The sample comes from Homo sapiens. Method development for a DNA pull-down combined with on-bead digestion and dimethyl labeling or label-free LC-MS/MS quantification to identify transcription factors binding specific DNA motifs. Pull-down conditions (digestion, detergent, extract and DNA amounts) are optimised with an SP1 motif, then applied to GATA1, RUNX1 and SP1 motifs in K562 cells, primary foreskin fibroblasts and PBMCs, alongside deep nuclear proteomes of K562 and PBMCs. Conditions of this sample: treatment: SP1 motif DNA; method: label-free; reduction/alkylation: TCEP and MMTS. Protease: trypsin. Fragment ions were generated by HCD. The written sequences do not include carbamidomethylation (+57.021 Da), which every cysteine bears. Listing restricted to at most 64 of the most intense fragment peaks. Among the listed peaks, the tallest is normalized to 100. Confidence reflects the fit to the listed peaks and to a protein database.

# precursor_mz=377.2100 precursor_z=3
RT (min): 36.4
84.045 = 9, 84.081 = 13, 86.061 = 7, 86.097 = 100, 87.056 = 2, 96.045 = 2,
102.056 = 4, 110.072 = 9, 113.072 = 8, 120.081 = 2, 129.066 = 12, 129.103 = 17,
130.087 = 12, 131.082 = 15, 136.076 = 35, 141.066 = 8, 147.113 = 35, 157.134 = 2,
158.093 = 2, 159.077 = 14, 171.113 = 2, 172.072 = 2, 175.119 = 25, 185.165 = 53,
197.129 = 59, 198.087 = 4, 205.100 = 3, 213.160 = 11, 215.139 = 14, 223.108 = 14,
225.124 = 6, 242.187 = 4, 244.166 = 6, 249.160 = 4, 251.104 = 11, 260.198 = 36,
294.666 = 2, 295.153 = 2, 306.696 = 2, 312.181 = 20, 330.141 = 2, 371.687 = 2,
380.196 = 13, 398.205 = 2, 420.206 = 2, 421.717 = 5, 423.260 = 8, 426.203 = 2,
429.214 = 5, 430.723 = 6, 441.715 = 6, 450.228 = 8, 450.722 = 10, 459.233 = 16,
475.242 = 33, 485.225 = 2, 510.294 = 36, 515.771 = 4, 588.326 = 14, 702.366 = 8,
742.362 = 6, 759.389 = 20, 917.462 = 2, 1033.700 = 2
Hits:
  VLGTGNLYHR, probability 0.99
Mods: none
Error: +3.7 ppm
Share of listed intensity explained: 57%
Source protein: Kinesin-like protein KIF14 (KIF14, Q15058)
Residues: 248-257
Organism: Homo sapiens
Neutral mass: 1128.608 Da
Order not fixed by the main ion series: none
Ions assigned: immonium L/I (86.097), immonium N (87.056), immonium H (110.072), internal-GT-CO (131.082), immonium Y (136.076), internal-GT-H2O (141.066), y_1-NH3 (158.093), internal-GT (159.077), internal-LG (171.113), internal-GN (172.072), y_1 (175.119), a_2 (185.165), b_2 (213.160), a_3 (242.187), y_4++ (294.666), y_2-NH3 (295.153), y_2 (312.181), internal-GTGN (330.141), y_6-NH3++ (371.687), y_6++ (380.196), y_7-H2O++ (421.717), y_7++ (430.723), y_8-H2O++ (450.228), y_8-NH3++ (450.722), y_8++ (459.233), y_3 (475.242), y_9++ (515.771), y_4 (588.326), y_5 (702.366), y_6-NH3 (742.362), y_6 (759.389), y_8 (917.462)